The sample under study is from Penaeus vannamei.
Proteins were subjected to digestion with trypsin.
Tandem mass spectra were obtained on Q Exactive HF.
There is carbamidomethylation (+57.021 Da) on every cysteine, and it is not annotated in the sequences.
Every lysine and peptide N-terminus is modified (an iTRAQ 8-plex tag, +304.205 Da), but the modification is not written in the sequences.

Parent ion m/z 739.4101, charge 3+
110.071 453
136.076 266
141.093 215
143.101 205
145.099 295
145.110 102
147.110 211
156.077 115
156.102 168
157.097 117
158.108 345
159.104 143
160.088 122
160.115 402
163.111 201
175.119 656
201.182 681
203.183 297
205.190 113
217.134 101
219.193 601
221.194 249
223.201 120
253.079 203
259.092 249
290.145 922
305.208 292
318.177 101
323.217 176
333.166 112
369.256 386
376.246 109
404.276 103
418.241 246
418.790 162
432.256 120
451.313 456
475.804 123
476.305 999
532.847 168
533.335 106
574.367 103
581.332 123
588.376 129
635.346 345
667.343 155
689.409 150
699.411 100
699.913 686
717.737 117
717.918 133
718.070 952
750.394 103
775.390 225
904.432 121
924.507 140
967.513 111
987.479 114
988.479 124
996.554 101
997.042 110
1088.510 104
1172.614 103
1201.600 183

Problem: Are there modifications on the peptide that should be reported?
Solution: Yes. To report: oxidation on M6.

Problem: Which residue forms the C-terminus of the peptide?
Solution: Arginine, symbol R.

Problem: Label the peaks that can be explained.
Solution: 175.12 = y1 +R, 290.15 = y2 +D, 775.39 = y7, 904.43 = y8 +E, 369.26 = b1^2 +K, 418.79 = b2^2 +V, 476.31 = b3^2 +D, 532.85 = b4^2 +L, 1088.51 = y10-CH4SO, 1201.60 = y11-CH4SO, 574.37 = b5-H2O^2, 718.07 = p-CH4SO^3

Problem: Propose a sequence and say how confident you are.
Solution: {"KVDLTM(ox)EGLSLDDR": "99%"}